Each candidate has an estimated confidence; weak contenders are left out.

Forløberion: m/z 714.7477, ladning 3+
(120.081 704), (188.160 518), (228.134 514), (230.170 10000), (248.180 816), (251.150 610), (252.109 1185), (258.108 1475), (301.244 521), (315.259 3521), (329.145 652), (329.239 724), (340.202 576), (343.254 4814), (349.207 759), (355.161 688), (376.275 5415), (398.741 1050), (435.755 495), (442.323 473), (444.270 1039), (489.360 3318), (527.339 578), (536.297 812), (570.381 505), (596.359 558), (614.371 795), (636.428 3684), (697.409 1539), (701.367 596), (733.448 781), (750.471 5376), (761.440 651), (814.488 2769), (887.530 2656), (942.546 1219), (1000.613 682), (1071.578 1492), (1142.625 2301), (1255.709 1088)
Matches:
- [TMT6plex]-IPSSTVQEALHNFLK[TMT6plex] - secure
Modifications: a TMT 6/10/11-plex tag on the N-terminus and a TMT 6/10/11-plex tag on K15 | Molecular formula: C92[13C]8H162N22[15N]2O27 | Calculated mass: 2141.2250 Da | Bonds covered: 12 of 14 | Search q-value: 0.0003 | Source protein: Regulator of microtubule dynamics protein 2 (RMDN2, Q96LZ7) | Residues: 334-348 | Organism: Homo sapiens | Neutral mass: 2141.221 Da | Stretches of unproven order: P2-S3, T5-V6
Annotation: {"230.170": "tag ion", "376.275": "y(1)", "750.471": "y(4)", "343.254": "b(1)", "636.428": "y(3)", "315.259": "a(1)", "489.360": "y(2)", "814.488": "b(6)", "887.530": "y(5)", "1142.625": "b(9)", "697.409": "b(5)-H2O", "1071.578": "b(8)", "258.108": "internal-QE", "942.546": "b(7)", "252.109": "internal-HN", "1255.709": "b(10)", "444.270": "y(5)++", "614.371": "b(4)", "733.448": "y(4)-NH3", "120.081": "immonium F", "1000.613": "y(6)", "329.145": "internal-QEA", "251.150": "internal-LH", "527.339": "b(3)", "596.359": "b(4)-H2O", "228.134": "internal-VQ", "435.755": "y(5)-NH3++"}

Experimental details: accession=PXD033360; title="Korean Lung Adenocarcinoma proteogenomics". Sample species: Homo sapiens. Digestion of the proteins employed trypsin. Mass spectrometer: Q Exactive. Fragmentation method: HCD.